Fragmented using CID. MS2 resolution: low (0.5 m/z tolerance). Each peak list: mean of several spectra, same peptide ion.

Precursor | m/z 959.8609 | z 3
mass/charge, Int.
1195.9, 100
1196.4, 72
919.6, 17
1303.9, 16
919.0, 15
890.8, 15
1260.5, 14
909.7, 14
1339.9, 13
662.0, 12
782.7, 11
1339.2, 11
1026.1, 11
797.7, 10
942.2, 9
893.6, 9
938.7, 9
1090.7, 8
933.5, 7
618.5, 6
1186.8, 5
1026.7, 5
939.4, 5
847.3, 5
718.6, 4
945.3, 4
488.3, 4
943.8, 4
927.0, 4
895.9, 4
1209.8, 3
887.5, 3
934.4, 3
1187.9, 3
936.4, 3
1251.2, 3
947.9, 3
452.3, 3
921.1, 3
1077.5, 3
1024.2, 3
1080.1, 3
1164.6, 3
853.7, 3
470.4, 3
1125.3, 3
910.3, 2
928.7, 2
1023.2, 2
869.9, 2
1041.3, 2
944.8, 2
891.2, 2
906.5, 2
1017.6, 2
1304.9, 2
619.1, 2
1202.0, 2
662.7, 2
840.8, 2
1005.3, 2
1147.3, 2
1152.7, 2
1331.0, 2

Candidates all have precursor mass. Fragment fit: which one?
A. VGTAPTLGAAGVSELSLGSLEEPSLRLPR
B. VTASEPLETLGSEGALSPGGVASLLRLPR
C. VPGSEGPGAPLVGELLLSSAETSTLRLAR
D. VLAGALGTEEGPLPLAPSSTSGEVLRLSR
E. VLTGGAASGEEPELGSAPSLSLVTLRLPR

Final answer: B, VTASEPLETLGSEGALSPGGVASLLRLPR. Matched b and y ions by option: 4 for A, 18 for B, 2 for C, 0 for D and 3 for E.

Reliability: 0.99
Matched peaks: 488.3 b_5 | 662.0 y_13 2+ | 718.6 y_14 2+ | 782.7 y_16 2+ | 797.7 y_24 3+ | 890.8 y_18 2+ | 893.6 y_27 3+ | 919.0 y_19 2+ | 1026.1 y_21 2+ | 1090.7 y_22 2+ | 1147.3 y_23 2+ | 1195.9 y_24 2+ | 1260.5 y_25 2+ | 1303.9 y_26 2+ or b_27 2+ | 1339.2 y_27 2+